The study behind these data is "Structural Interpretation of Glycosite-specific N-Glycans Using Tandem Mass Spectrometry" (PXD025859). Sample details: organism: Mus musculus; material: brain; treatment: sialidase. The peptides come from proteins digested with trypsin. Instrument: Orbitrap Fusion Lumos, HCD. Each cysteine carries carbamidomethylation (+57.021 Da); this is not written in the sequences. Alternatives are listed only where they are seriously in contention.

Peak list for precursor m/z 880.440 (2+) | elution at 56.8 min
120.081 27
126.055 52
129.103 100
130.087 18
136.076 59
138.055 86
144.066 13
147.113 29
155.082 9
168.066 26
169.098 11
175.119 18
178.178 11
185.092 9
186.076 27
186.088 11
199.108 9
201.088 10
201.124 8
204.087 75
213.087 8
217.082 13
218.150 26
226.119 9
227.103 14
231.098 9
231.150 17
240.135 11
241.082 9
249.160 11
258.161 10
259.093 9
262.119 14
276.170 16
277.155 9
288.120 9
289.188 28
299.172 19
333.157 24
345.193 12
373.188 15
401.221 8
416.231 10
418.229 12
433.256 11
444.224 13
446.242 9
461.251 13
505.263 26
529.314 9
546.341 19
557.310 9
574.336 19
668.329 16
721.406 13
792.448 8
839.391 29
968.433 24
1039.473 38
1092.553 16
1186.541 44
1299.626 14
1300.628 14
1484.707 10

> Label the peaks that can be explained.
ion	m/z
y1	147.113
y2	218.150
y3	289.188
y4	418.229
y5	505.263
y6	668.329
y8	839.391
y9	968.433
y10	1039.473
y11	1186.541
y12	1299.626
y14	1484.707
b2	276.170
b4	461.251
b5	574.336
b6	721.406
b7	792.448
b10	1092.553
y1-H2O	129.103
y1-NH3	130.087
y2-NH3	201.124
b2-H2O	258.161
b3-NH3	373.188
b4-NH3	444.224
b5-NH3	557.310
a4	433.256
a5	546.341
NA internal	186.088
AQ[+0.9840] internal	201.088
SE internal	217.082
FN internal	262.119
SEA internal	288.120
NAL internal	299.172
FNA internal	333.157
FNAL internal	446.242
Imm-F	120.081
Imm-Y	136.076
y12 isotope	1300.628

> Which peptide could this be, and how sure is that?
KFNALFAQ[+0.9840]GNYSEAAK 0.95

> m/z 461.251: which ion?
m/z 461.251 represents b4, namely the first 4 residues (KFNA), charge 1+.

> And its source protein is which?
Clathrin heavy chain 1 (CLTC, Q00610, Homo sapiens), residues 367 to 382 (other genes whose proteins hold it: 5).

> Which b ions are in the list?
b2, b4, b5, b6, b7 and b10.